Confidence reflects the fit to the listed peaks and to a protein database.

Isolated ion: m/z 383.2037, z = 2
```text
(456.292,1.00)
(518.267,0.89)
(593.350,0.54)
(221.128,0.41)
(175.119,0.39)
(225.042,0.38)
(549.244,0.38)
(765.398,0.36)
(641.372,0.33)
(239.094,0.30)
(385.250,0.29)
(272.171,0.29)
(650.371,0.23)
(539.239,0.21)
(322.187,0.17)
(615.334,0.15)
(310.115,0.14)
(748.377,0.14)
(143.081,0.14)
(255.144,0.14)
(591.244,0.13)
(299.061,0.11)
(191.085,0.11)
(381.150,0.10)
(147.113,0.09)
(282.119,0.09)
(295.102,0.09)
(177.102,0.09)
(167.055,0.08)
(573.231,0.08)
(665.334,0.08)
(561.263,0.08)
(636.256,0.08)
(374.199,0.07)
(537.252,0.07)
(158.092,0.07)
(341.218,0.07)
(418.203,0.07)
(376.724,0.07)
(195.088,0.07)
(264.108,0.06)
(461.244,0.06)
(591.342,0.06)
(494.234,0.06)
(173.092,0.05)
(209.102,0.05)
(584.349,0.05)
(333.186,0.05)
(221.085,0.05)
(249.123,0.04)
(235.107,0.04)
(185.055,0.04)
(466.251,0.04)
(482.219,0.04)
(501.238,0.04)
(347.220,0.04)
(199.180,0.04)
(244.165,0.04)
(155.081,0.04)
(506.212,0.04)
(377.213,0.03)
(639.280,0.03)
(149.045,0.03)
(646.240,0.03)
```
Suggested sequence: GDAHLRP (uncertain, 40%); alternatively GDHALRP (outside chance, 30%)
The order of two neighbouring residues is in doubt.
Fragment annotation for the first candidate:
* 255.144 = y2-NH3
* 272.171 = y2
* 374.199 = parent-H2O++
* 381.150 = b4
* 385.250 = y3
* 494.234 = b5
* 593.350 = y5
* 765.398 = parent

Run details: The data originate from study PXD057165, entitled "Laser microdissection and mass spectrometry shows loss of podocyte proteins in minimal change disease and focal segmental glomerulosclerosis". Derived from Homo sapiens. Conditions of this sample: material: kidney glomeruli (laser-microdissected, FFPE biopsy); clinical group: membranous nephropathy. Digested with trypsin. The experiment used Q Exactive as its mass spectrometer.